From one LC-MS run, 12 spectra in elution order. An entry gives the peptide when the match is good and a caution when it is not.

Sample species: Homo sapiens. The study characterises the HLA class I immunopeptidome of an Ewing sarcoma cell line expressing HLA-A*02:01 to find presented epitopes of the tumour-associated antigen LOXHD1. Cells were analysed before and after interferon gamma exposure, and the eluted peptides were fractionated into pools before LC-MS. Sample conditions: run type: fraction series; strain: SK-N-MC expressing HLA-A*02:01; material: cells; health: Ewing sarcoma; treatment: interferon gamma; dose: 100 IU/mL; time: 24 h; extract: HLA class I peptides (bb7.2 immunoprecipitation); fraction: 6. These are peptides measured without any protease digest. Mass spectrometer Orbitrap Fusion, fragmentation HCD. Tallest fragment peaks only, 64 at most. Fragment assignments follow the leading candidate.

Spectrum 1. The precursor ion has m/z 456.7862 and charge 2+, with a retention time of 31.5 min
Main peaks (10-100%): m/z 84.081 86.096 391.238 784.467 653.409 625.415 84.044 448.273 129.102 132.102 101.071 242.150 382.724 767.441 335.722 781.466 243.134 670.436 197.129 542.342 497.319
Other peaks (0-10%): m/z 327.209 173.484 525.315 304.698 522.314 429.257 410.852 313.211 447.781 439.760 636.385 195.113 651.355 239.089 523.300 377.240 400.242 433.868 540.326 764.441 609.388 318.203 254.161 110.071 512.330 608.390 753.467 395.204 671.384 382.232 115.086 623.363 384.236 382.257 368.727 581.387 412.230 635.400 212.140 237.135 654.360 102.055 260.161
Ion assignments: 84.081 [Imm-K-NH3] | 86.096 [Imm-L/I] | 391.238 [b_7++] | 784.467 [y_7] | 653.409 [b_6] | 625.415 [a_6] | 84.044 [Imm-Q-NH3] | 448.273 [prec-NH3++] | 132.102 [y_1] | 101.071 [Imm-Q] | 242.150 [y_2-H2O] | 382.724 [b_7-NH3++] | 767.441 [y_7-NH3] | 781.466 [b_7] | 243.134 [y_2-NH3] | 327.209 [b_6++] | 525.315 [int. PRGTL] | 522.314 [b_5-H2O] | 447.781 [prec-H2O++] | 636.385 [b_6-NH3] | 523.300 [b_5-NH3] | 540.326 [b_5] | 764.441 [b_7-NH3] | 318.203 [b_6-H2O++] | 254.161 [int. PR] | 512.330 [a_5] | 382.232 [b_7-H2O++] | 382.257 [b_3] | 412.230 [int. PRGT] | 635.400 [b_6-H2O] | 260.161 [y_2]
ID: KPRGTLQL 90%
Cleavages seen: 5 of 7

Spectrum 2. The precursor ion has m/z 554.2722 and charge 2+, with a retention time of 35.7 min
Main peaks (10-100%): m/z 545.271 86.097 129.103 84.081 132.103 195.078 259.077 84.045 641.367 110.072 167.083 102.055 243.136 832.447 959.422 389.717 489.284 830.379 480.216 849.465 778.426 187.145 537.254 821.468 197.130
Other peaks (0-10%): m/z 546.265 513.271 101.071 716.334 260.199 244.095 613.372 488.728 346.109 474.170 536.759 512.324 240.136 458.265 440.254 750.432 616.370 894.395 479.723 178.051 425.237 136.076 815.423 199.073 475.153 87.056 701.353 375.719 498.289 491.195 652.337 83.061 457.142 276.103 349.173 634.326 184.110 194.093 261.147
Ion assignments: 545.271 [prec-H2O++] | 86.097 [Imm-L/I] | 84.081 [Imm-K-NH3] | 132.103 [y_1] | 259.077 [b_2-NH3] | 84.045 [Imm-E-H2O] | 102.055 [Imm-E] | 243.136 [y_2-H2O] | 832.447 [y_7] | 959.422 [b_8-NH3] | 830.379 [b_7-NH3] | 480.216 [b_8-NH3++] | 101.071 [a_1] | 716.334 [b_6-NH3] | 244.095 [int. NE] | 488.728 [b_8++] | 346.109 [b_3-NH3] | 474.170 [b_4-H2O] | 458.265 [int. SEKL] | 616.370 [y_5] | 479.723 [b_8-H2O++] | 815.423 [y_7-NH3] | 475.153 [b_4-NH3] | 87.056 [Imm-N] | 276.103 [b_2] | 261.147 [y_2]
ID: QM[Oxidation]SEKLNEL 90%
Cleavages seen: 4 of 8
Likely interfering peptide: RLLEEHAKL, charge 2, m/z 554.83; its peaks: 260.199 [y_2] | 512.324 [b_4] | 641.367 [b_5] | 778.426 [b_6] | 849.465 [b_7]

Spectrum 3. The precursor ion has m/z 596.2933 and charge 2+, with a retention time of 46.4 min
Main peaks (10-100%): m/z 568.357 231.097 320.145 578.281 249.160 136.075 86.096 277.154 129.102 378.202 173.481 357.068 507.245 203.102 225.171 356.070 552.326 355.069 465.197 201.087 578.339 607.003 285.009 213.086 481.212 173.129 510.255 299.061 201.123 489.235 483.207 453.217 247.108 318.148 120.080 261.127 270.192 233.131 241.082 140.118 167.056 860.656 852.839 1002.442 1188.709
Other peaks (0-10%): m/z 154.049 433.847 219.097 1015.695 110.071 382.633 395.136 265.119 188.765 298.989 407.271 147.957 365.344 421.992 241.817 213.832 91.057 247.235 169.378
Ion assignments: none
ID: unidentified

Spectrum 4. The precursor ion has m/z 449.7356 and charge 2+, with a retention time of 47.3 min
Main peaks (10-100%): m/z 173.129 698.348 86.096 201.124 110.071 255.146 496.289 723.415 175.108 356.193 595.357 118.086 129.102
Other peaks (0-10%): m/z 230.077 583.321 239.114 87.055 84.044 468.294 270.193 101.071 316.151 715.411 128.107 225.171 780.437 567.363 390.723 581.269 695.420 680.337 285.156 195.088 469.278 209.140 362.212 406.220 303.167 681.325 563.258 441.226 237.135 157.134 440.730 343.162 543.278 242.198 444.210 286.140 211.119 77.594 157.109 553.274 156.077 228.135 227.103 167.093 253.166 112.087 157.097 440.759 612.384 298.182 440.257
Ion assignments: 173.129 [a_2] | 698.348 [y_6] | 86.096 [Imm-L/I] | 201.124 [b_2] | 110.071 [Imm-H] | 255.146 [y_2] | 356.193 [y_3] | 118.086 [y_1] | 230.077 [int. DN] | 583.321 [y_5] | 239.114 [int. TH] | 87.055 [Imm-N] | 316.151 [b_3] | 680.337 [y_6-H2O] | 469.278 [y_4] | 406.220 [y_7++] | 681.325 [y_6-NH3] | 441.226 [prec-NH3++] | 237.135 [y_2-H2O] | 440.730 [prec-H2O++] | 343.162 [int. LDN] | 543.278 [b_5] | 444.210 [int. DNIT] | 211.119 [int. TH-CO] | 228.135 [int. NI]
ID: SLDNITHV 99%
Cleavages seen: 7 of 7
Likely interfering peptide: RLPEVQGV, charge 2, m/z 449.26; its peaks: 175.108 [y_2] | 270.193 [b_2] | 303.167 [y_3] | 496.289 [b_4] | 595.357 [b_5] | 723.415 [b_6] | 780.437 [b_7]

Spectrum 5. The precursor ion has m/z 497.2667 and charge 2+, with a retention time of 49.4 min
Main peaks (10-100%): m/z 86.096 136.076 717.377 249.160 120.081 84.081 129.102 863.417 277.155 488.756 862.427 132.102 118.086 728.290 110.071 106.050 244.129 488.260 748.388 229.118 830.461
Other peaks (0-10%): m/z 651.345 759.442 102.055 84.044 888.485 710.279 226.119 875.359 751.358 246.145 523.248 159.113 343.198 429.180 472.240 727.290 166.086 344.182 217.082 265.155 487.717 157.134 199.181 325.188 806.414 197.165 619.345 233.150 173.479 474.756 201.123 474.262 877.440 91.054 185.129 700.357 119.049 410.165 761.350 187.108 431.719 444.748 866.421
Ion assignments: 86.096 [Imm-L/I] | 136.076 [Imm-Y] | 717.377 [y_6] | 249.160 [a_2] | 84.081 [Imm-K-NH3] | 277.155 [b_2] | 488.756 [prec-NH3++] | 862.427 [b_7] | 132.102 [y_1] | 244.129 [int. DK] | 488.260 [prec-H2O++] | 748.388 [b_6] | 229.118 [y_2-NH3] | 830.461 [y_7] | 102.055 [Imm-E] | 84.044 [Imm-E-H2O] | 246.145 [y_2] | 343.198 [int. DKV] | 472.240 [int. DKVE] | 619.345 [b_5] | 700.357 [y_6-NH3] | 431.719 [b_7++]
ID: YLDKVENI 95%
Cleavages seen: 5 of 7

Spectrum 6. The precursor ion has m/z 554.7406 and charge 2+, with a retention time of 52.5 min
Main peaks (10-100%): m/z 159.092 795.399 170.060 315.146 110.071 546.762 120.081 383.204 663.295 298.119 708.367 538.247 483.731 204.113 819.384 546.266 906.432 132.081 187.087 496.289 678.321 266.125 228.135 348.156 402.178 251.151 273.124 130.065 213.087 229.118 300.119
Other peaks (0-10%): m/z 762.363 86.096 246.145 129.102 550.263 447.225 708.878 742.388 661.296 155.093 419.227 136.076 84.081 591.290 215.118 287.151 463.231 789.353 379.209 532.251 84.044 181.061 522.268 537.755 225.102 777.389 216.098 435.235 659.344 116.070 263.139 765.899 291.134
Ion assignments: none
ID: no peptide assigned
A peptide near this m/z would explain some peaks: WQSPDIHQV, charge 2, m/z 555.27; its peaks: 246.145 [y_2] | 315.146 [b_2] | 383.204 [y_3] | 402.178 [b_3] | 496.289 [y_4] | 708.367 [y_6] | 795.399 [y_7]

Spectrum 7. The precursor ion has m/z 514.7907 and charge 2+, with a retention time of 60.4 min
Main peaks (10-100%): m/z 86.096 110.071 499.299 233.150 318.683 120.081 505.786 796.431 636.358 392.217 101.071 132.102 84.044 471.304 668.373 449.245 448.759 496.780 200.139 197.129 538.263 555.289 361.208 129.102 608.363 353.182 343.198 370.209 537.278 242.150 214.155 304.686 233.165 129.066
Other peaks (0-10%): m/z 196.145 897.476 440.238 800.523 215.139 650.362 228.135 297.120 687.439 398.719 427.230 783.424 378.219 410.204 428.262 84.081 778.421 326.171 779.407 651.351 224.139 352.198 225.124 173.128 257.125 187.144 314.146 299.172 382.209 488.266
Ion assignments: 86.096 [Imm-L/I] | 233.150 [y_2] | 505.786 [prec-H2O++] | 796.431 [b_7] | 101.071 [a_1] | 132.102 [y_1] | 84.044 [Imm-Q-NH3] | 668.373 [b_6] | 538.263 [b_5-NH3] | 555.289 [b_5] | 361.208 [y_3] | 353.182 [b_3-NH3] | 343.198 [y_3-H2O] | 370.209 [b_3] | 537.278 [b_5-H2O] | 242.150 [b_2] | 214.155 [a_2] | 897.476 [b_8] | 215.139 [y_2-H2O] | 650.362 [b_6-H2O] | 427.230 [int. IQQG] | 778.421 [b_7-H2O] | 779.407 [b_7-NH3] | 651.351 [b_6-NH3] | 224.139 [b_2-H2O] | 352.198 [b_3-H2O] | 225.124 [b_2-NH3] | 257.125 [int. QQ] | 314.146 [int. QQG] | 299.172 [int. QGL]
ID: QIQQGLQTL 95%
Cleavages seen: 6 of 8

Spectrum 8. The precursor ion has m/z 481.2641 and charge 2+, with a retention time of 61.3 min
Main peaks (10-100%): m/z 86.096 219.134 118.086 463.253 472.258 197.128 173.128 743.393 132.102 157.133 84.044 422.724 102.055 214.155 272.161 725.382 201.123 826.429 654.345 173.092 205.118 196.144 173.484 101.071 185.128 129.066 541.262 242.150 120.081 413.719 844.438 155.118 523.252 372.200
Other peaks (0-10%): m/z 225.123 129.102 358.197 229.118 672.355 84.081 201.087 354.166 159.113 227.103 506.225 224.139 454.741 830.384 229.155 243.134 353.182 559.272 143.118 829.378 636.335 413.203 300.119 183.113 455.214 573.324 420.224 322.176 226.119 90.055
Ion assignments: 86.096 [Imm-L/I] | 219.134 [y_2] | 118.086 [y_1] | 472.258 [prec-H2O++] | 743.393 [b_7] | 157.133 [int. IA-CO] | 84.044 [Imm-E-H2O] | 102.055 [Imm-E] | 214.155 [a_2] | 272.161 [y_3-H2O] | 725.382 [b_7-H2O] | 201.123 [y_2-H2O] | 826.429 [b_8-H2O] | 654.345 [b_6-H2O] | 173.092 [int. AT] | 101.071 [a_1] | 185.128 [int. IA] | 541.262 [b_5-H2O] | 242.150 [b_2] | 844.438 [b_8] | 225.123 [b_2-NH3] | 672.355 [b_6] | 354.166 [b_3-NH3] | 224.139 [b_2-H2O] | 243.134 [int. IE] | 353.182 [b_3-H2O] | 559.272 [b_5] | 455.214 [b_4-NH3] | 573.324 [y_6-H2O]
ID: QIETSIATV 95%
Cleavages seen: 5 of 8

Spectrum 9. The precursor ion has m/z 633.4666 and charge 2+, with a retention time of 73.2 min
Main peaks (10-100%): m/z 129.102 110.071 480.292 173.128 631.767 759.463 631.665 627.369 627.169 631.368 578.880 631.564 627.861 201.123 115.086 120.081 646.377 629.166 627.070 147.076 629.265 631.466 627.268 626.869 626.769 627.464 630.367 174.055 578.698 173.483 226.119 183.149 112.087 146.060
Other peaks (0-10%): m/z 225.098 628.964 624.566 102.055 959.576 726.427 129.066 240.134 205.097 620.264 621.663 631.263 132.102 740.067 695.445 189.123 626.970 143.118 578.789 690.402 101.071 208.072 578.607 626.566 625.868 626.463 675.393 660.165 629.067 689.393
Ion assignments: none
ID: unknown

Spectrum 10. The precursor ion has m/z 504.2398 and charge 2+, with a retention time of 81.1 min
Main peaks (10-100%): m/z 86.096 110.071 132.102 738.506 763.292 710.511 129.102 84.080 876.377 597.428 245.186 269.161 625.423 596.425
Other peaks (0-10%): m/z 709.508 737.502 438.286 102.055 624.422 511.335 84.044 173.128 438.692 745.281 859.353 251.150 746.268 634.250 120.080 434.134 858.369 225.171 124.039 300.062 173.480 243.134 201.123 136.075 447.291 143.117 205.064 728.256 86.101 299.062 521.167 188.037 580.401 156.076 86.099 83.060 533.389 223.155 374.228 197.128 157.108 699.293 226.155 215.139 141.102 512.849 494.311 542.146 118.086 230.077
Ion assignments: 86.096 [Imm-L/I] | 132.102 [y_1] | 763.292 [b_7] | 876.377 [b_8] | 245.186 [y_2] | 102.055 [Imm-E] | 84.044 [Imm-E-H2O] | 745.281 [b_7-H2O] | 859.353 [b_8-NH3] | 746.268 [b_7-NH3] | 634.250 [b_6] | 434.134 [b_4] | 858.369 [b_8-H2O] | 205.064 [b_2] | 521.167 [b_5] | 374.228 [y_3] | 699.293 [b_7-CH4SO]
ID: GM[Oxidation]NDSLELL 98%
Cleavages seen: 6 of 8

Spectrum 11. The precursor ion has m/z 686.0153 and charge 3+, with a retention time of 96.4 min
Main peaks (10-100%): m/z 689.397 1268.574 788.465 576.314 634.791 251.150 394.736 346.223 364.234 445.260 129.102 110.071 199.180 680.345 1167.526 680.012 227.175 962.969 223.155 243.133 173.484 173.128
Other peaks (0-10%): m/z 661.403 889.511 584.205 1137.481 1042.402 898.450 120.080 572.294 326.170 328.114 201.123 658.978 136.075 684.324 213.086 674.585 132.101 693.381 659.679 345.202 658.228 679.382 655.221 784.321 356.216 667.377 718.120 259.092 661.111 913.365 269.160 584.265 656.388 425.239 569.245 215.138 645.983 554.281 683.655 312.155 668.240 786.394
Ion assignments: none
ID: unknown

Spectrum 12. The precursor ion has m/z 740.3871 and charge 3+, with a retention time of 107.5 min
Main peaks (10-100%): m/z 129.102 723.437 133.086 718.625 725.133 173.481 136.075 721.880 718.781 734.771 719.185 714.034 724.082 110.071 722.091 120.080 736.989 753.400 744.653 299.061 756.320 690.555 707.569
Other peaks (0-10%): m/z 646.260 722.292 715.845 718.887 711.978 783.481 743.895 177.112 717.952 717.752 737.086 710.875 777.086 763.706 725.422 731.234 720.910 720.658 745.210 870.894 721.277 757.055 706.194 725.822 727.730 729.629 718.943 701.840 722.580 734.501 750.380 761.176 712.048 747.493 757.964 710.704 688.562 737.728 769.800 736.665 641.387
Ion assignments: none
ID: unidentified